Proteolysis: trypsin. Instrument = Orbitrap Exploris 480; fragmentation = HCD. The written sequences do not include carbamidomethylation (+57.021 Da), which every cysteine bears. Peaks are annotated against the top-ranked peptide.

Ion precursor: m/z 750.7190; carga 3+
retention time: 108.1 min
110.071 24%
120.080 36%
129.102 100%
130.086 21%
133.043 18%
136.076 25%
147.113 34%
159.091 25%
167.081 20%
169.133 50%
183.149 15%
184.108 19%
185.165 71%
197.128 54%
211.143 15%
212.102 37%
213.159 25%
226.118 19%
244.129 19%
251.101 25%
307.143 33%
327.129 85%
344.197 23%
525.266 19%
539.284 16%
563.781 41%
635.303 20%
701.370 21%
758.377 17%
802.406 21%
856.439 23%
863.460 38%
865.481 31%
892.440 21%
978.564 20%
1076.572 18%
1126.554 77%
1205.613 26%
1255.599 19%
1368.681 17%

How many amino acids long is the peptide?
Residue count: 19.

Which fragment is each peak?
y1 = 147.113, y2 = 307.143, y7 = 892.440, y9 = 1126.554, y9 2+ = 563.781, y10 = 1255.599, y11 = 1368.681, y12 2+ = 758.377, y14 2+ = 856.439, b2 = 213.159, b5 = 539.284, y1-H2O = 129.102, y1-NH3 = 130.086, a2 = 185.165, int. PND = 327.129, int. PVF = 344.197, immonium H = 110.071, immonium F = 120.080, immonium C(cam) = 133.043

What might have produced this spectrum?
VLPNDPVFLEPHEELTLCK, probability 0.99

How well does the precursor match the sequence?
Calculated m/z: 750.7207; error: -2.2 ppm.

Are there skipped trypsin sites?
It has none.

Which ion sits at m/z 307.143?
The identity of the m/z 307.143 peak is y2: the last 2 residues (CK), charge 1+.

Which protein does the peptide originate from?
Cyclin-H (Ccnh, Q61458), residues 40 to 58.